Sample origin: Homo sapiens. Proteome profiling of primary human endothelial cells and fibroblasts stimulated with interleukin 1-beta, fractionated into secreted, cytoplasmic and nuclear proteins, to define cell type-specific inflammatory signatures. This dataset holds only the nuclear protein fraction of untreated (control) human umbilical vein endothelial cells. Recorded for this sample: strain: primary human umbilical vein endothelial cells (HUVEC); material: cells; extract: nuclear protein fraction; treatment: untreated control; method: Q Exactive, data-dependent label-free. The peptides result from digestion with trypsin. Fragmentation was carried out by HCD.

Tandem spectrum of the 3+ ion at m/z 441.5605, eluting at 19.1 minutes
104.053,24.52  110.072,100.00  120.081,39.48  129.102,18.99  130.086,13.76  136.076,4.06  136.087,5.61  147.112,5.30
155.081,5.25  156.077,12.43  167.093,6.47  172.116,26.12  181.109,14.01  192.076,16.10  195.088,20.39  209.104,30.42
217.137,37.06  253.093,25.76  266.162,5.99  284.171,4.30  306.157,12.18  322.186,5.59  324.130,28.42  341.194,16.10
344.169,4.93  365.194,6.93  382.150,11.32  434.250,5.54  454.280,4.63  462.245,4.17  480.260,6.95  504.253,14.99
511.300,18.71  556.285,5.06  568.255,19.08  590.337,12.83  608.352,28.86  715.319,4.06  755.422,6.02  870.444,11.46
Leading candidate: MIAHDFPGIGHK
Chance of being right: 99%
Formula: C60H91N17O15S
Theoretical neutral mass: 1321.6601 Da
Matched intensity: 81%
Backbone bonds with an ion: 9 of 11
Precursor neutral mass: 1321.660 Da
Order not fixed by the main ion series: M1-A3
Peak identities:
mz,ion
147.112,y1
284.171,y2
341.194,y3
454.280,y4
511.300,y5
608.352,y6
755.422,y7
870.444,y8
504.253,y9^2
568.255,b5
715.319,b6
129.102,y1-H2O
130.086,y1-NH3
266.162,y2-H2O
217.137,a2
155.081,int PG
167.093,int GH-CO
181.109,int AH-CO
195.088,int GH
209.104,int AH
253.093,int HD
322.186,int IAH
324.130,int AHD
365.194,int GIGH
462.245,int PGIGH
104.053,imm(M)
110.072,imm(H)
120.081,imm(F)